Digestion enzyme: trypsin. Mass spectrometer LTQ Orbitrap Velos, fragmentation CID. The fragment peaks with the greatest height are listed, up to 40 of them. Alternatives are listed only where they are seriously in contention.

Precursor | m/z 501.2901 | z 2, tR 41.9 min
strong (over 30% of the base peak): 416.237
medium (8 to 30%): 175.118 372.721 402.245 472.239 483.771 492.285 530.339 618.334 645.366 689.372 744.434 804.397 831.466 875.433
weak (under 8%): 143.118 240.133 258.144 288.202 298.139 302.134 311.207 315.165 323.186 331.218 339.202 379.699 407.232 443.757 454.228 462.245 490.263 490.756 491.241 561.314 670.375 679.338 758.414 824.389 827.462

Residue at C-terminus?
R, arginine.

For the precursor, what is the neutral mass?
1000.566 Da, i.e. (m/z − 1.00728) × 2.

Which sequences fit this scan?
GISVDKNLR, 99%

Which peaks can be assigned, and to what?
416.237 y7++; 645.366 y5+; 530.339 y4+; 831.466 y7+; 492.285 precursor-H2O++; 372.721 y6++; 744.434 y6+; 402.245 y3+; 472.239 b5+; 175.118 y1+; 258.144 b3+; 240.133 b3-H2O+; 339.202 b4-H2O+; 302.134 int SVD; 288.202 y2+; 407.232 y7-H2O++; 827.462 b8+; 454.228 b5-H2O+; 143.118 a2+; 323.186 y5++

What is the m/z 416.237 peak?
For m/z 416.237, the assignment is y7++: the last 7 residues (SVDKNLR), charge 2+.

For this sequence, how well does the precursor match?
Against the calculated m/z of 501.2905, the error is -0.9 ppm.

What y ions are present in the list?
y1, y2, y3, y4, y5, y6 and y7.

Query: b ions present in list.
b3, b5 and b8.